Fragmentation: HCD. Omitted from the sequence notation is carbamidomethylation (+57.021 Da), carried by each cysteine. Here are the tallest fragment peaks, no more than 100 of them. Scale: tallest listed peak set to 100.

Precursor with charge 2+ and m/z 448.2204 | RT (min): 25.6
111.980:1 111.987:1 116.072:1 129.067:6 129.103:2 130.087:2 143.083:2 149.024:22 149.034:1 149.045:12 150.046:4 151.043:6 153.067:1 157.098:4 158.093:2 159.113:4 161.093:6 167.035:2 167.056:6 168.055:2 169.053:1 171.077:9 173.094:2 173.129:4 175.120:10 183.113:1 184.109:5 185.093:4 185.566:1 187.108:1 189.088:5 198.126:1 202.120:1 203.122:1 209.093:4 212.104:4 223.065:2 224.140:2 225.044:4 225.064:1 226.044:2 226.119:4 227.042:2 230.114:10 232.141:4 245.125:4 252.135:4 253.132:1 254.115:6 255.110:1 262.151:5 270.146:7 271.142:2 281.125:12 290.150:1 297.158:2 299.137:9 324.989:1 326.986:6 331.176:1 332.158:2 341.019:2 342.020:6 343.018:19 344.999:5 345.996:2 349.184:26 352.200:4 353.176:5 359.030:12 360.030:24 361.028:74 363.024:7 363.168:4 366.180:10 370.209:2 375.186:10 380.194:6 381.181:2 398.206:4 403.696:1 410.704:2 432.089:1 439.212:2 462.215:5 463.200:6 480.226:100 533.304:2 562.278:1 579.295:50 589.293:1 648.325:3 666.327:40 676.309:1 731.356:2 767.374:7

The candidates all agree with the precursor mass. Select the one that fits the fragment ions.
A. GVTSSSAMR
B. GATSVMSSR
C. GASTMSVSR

B

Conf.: almost certain
Annotation:
b(2): 129.07
y(1)-17: 158.09
internal-SV-28: 159.11
internal-TS-28: 161.09
internal-TS-18: 171.08
internal-AT: 173.09
y(1): 175.12
internal-SV: 187.11
internal-TS: 189.09
a(3): 202.12
b(3)-18: 212.10
b(3): 230.11
y(2)-17: 245.13
y(2): 262.15
y(5)(2+): 290.15
b(4)-18: 299.14
y(3)-18: 331.18
y(3)-17: 332.16
y(3): 349.18
y(7)-18(2+): 375.19
b(5)-18: 398.21
y(8)-18(2+): 410.70
precursor-18(2+): 439.21
y(4)-18: 462.22
y(4)-17: 463.20
y(4): 480.23
y(5): 579.30
y(6): 666.33
y(7): 767.37